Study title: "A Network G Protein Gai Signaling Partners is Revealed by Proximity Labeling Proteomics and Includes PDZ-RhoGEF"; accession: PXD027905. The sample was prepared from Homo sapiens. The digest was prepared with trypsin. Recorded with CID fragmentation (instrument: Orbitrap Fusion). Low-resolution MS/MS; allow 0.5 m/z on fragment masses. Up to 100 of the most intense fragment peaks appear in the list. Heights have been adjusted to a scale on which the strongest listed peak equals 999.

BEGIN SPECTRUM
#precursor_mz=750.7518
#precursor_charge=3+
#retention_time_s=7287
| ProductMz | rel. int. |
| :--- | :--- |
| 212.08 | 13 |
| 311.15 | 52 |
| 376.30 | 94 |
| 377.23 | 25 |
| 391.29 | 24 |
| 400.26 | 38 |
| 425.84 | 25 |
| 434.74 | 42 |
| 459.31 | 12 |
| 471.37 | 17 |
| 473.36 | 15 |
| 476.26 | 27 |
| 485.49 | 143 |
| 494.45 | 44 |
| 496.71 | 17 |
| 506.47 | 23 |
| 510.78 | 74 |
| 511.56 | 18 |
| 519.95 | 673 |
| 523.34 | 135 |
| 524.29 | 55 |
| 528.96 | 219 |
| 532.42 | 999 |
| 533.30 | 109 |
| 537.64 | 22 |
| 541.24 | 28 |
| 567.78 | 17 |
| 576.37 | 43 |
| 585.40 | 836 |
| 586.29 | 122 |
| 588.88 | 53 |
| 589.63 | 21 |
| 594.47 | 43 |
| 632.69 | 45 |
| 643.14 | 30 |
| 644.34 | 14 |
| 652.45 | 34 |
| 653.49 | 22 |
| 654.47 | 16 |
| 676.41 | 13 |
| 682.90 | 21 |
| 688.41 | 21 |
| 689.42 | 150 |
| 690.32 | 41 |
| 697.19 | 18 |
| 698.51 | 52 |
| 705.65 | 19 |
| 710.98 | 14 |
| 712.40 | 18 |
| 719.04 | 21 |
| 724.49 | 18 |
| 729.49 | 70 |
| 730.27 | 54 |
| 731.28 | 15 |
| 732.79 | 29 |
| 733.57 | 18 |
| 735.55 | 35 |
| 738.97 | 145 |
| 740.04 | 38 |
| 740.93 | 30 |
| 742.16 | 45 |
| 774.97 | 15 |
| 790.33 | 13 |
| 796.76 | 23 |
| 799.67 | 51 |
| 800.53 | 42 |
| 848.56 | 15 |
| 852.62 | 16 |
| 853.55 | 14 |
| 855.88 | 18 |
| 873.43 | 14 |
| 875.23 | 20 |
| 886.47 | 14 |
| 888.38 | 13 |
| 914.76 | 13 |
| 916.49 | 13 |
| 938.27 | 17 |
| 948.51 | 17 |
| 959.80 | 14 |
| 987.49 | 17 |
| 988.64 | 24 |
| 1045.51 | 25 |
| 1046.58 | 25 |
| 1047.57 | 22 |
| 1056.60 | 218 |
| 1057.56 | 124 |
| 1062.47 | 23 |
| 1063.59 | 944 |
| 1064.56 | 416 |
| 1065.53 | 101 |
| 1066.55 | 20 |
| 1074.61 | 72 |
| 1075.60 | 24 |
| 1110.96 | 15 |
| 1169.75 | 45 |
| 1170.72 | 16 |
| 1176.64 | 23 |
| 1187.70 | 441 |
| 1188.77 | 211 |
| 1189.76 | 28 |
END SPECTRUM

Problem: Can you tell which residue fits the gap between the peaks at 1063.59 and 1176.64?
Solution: The separation is 113.05, consistent with leucine or isoleucine (L/I) at residue mass 113.08.

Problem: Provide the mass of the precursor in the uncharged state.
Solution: 2249.234 Da [(m/z − 1.00728) × 3].

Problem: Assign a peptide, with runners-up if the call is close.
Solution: {"[TMT6plex]-LNLQTSTSIPNVTEM[Oxidation]K[TMT6plex]": "high, 99%"}

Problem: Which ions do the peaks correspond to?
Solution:
* 376.30 = y1
* 523.34 = y2
* 524.29 = y2 isotope
* 528.96 = b8-H2O²⁺
* 532.42 = y7²⁺
* 585.40 = b9-H2O²⁺
* 588.88 = y8²⁺
* 594.47 = b9²⁺
* 652.45 = y3
* 682.90 = y10²⁺
* 698.51 = b4
* 1056.60 = b8-H2O
* 1057.56 = b8-H2O isotope
* 1063.59 = y7
* 1064.56 = y7 isotope
* 1074.61 = b8
* 1075.60 = b8 isotope
* 1176.64 = y8
* 1187.70 = b9
* 1188.77 = b9 isotope

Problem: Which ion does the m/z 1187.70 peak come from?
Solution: Ion b9 is the peak at m/z 1187.70: the first 9 residues (LNLQTSTSI), charge 1+.

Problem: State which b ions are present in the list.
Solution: b4, b8 and b9.

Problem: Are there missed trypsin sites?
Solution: No missed sites.